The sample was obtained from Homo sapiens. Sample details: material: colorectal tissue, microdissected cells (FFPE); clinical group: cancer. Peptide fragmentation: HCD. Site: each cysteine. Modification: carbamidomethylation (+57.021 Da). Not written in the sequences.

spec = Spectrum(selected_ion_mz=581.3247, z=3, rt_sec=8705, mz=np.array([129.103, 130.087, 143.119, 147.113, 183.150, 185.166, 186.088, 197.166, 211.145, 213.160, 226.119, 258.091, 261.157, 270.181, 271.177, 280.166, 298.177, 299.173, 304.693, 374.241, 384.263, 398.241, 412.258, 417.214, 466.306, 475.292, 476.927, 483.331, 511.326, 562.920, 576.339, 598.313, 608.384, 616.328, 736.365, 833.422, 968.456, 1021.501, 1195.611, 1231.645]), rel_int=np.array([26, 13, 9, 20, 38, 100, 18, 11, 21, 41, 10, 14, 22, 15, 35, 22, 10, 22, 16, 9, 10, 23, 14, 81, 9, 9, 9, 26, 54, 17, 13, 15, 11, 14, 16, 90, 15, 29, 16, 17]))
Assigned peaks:
147.113	y1
261.157	y2
374.241	y3
475.292	y4
576.339	y5
736.365	y6
833.422	y7
417.214	y7 2+
1021.501	y9
1231.645	y11
616.328	y11 2+
213.160	b2
270.181	b3
398.241	b5
511.326	b6
608.384	b7
129.103	y1-H2O
130.087	y1-NH3
185.166	a2
483.331	a6
183.150	internal-LP-CO
186.088	internal-GAG
211.145	internal-LP
258.091	internal-PC
280.166	internal-PIS-H2O
298.177	internal-PIS
299.173	internal-LGAG
Candidate: VLGAGLPISTPCTTINK - 0.99
Mods: only the fixed ones; Molecular formula: C76H132N20O24S; Precursor mass error: +4.5 ppm; Bonds covered: 13 of 16; Taxon: Homo sapiens